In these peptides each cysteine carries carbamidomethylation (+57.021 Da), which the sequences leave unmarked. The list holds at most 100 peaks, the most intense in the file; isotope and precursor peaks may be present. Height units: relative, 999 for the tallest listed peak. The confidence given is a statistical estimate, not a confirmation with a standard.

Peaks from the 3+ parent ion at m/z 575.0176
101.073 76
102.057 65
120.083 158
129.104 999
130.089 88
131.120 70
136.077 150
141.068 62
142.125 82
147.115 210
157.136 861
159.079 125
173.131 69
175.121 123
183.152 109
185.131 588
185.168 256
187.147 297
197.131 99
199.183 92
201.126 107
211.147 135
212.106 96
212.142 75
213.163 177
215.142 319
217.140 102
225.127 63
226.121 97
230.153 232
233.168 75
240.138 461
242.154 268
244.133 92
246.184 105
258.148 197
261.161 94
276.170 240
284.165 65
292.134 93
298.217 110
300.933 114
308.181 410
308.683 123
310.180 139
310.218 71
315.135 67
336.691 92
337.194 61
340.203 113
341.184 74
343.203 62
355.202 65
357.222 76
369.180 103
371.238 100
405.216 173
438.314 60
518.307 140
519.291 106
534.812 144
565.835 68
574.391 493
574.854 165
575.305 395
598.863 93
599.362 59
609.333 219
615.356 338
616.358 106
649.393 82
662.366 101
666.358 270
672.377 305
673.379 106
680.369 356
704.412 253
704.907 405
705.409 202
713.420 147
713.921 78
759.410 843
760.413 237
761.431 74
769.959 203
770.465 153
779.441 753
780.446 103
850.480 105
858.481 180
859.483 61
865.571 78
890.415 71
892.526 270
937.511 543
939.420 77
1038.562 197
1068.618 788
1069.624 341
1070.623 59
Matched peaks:
mz,ion
175.121,y1 +R
276.170,y2 +T
405.216,y3 +E
615.356,y5 +PL
308.181,y5²⁺
672.377,y6 +G
336.691,y6²⁺
759.410,y7 +S
858.481,y8 +V
1068.618,y10 +PL
534.812,y10²⁺
598.863,y11²⁺ +K
649.393,y12²⁺ +T
713.420,y13²⁺ +Q
769.959,y14²⁺ +I
185.131,b2 +AL
298.217,b3 +I
865.571,b8
704.412,y13-H2O²⁺
704.907,y13-NH3²⁺
157.136,a2
226.121,internal VSG-H2O
244.133,internal VSG
310.218,internal PLV
343.203,internal IQT
355.202,internal SGPL
438.314,internal KPLV
101.073,Imm-Q
102.057,Imm-E
308.683,y5²⁺ M+1
337.194,y6²⁺ M+1
599.362,y11²⁺ M+1
616.358,y5 M+1
673.379,y6 M+1
705.409,y13-NH3²⁺ M+1
713.921,y13²⁺ M+1
760.413,y7 M+1
770.465,y14²⁺ M+1
859.483,y8 M+1
1069.624,y10 M+1
1070.623,y10 M+2
Matches:
* ALIQTKPLVSGPLETR | 99%
Modified residues: none; Theoretical neutral mass: 1722.0040 Da; Share of listed intensity explained: 44%; Bonds covered: 12 of 15; Source protein: Alpha/beta hydrolase (RAK27_04710, A0AAW9JTM3); Measured neutral mass: 1722.031 Da; Stretches of unproven order: A1-L2, P7-L8, P12-L13

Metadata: The sample was digested using trypsin. The fragmentation method was HCD, and the measurements were made on Q Exactive HF-X.